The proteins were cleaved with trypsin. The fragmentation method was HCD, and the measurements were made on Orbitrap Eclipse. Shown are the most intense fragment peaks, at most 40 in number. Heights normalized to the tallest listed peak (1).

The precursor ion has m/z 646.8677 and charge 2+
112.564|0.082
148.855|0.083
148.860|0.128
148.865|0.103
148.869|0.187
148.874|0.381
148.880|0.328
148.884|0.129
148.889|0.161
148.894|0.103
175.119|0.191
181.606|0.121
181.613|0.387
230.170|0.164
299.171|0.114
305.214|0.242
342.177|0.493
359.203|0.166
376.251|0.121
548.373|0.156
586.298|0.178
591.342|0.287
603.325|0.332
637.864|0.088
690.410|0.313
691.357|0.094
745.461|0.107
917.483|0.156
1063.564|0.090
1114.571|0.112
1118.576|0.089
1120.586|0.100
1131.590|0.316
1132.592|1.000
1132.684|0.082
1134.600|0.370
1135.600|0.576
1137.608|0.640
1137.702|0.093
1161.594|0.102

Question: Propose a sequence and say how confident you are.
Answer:
1) (+304.21)-ASQVPFPSR	confident

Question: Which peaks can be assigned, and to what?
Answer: 175.119: y1, 305.214: tag ion, 342.177: y3-NH3, 359.203: y3, 376.251: b1, 586.298: y5-NH3, 591.342: b3, 603.325: y5, 637.864: precursor-H2O 2+, 690.410: b4, 917.483: y8

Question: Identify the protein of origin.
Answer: 3-hydroxyacyl-CoA dehydrogenase type-2 (HSD17B10, Q99714), residues 218 to 226.

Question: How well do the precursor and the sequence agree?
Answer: From the calculated m/z, 646.8677, an error of -0.1 ppm follows.